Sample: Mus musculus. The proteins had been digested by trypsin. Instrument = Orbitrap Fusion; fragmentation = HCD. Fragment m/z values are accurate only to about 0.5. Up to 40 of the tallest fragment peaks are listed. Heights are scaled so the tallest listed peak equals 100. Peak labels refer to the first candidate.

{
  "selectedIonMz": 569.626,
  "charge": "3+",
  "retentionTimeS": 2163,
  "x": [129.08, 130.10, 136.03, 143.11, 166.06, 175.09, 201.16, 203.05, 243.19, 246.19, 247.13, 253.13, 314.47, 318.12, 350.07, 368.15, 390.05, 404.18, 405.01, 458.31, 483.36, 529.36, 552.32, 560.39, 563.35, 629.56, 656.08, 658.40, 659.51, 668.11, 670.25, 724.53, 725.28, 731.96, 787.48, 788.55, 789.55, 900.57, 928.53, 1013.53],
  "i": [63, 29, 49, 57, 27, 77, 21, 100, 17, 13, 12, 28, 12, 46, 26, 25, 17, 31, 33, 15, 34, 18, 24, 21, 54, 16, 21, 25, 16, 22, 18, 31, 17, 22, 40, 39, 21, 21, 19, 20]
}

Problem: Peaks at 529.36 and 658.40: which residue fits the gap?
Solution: Gap of 129.04 observed, consistent with residue mass 129.04 for glutamate (E).

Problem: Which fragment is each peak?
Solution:
175.09 y1
201.16 y3++
458.31 y4
529.36 y5
658.40 y6
787.48 y7
900.57 y8
656.08 y12++
724.53 y13++
483.36 y13+++
129.08 b2
670.25 b7
404.18 b8++

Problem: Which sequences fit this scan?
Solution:
1. AGMHSSVHLEEAGILR, 99%